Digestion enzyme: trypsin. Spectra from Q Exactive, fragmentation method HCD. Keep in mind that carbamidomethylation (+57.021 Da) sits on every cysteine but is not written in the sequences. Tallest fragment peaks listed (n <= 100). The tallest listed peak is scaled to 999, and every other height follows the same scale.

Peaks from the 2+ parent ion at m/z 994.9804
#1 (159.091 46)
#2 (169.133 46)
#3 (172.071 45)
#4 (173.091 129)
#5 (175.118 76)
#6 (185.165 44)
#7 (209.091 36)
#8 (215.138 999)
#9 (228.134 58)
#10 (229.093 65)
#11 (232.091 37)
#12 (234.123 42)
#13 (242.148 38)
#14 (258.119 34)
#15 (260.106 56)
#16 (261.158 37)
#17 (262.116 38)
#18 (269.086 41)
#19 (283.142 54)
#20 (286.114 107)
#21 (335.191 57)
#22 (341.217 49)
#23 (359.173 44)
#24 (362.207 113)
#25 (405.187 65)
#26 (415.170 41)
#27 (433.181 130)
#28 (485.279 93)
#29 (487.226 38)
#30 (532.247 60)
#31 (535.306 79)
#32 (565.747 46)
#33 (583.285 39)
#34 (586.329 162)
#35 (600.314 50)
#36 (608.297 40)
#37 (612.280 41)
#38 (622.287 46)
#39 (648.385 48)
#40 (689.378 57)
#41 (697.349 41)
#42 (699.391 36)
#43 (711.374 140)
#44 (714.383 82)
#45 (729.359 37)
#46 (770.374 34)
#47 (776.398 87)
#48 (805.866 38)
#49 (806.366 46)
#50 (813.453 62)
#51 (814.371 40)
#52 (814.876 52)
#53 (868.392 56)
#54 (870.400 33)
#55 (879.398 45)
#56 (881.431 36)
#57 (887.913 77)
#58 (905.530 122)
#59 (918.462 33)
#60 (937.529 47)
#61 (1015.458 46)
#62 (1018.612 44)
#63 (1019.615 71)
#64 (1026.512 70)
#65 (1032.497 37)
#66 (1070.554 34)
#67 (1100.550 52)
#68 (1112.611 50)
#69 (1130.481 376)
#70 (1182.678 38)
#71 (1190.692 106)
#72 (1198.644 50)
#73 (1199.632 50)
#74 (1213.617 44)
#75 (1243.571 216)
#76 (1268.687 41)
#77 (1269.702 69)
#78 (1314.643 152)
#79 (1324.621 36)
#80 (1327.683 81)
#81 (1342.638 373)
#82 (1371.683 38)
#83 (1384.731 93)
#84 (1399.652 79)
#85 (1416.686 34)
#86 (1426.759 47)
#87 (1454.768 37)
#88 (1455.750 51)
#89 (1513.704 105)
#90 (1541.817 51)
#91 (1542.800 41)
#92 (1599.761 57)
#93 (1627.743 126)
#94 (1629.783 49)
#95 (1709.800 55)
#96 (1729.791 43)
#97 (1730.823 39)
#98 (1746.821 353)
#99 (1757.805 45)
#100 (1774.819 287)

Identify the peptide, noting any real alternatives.
FYTREGNFDLVGNNFPV [0.99]

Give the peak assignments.
m/z 215.138: y2
m/z 1130.481: b9
m/z 1342.638: b11
m/z 1746.821: a15
m/z 1774.819: b15
m/z 1243.571: b10
m/z 1314.643: a11
m/z 433.181: int. GNNF
m/z 1627.743: b14
m/z 362.207: y3
m/z 286.114: int. GNN
m/z 1513.704: b13
m/z 1399.652: b12
m/z 887.913: b15++
m/z 868.392: b7
m/z 283.142: a2
m/z 814.876: b14++ M+1
m/z 565.747: b9++
m/z 806.366: b14-NH3++ M+1
m/z 622.287: b10++
m/z 1015.458: b8
m/z 879.398: b15-NH3++
m/z 359.173: int. NFP
m/z 814.371: b14++
m/z 805.866: b14-NH3++
m/z 729.359: y7-NH3
m/z 1324.621: b11-H2O

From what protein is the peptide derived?
Catalase (LOC104241039, A0A1U7Y628, Nicotiana sylvestris), residues 126 to 142; it is shared, with other genes numbering 8.

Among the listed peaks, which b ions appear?
b7, b8, b9, b10, b11, b12, b13, b14 and b15.

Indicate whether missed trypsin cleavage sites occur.
After R4; 1 in total.

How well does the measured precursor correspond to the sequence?
Theory gives m/z 994.9787; the error is then +1.7 ppm.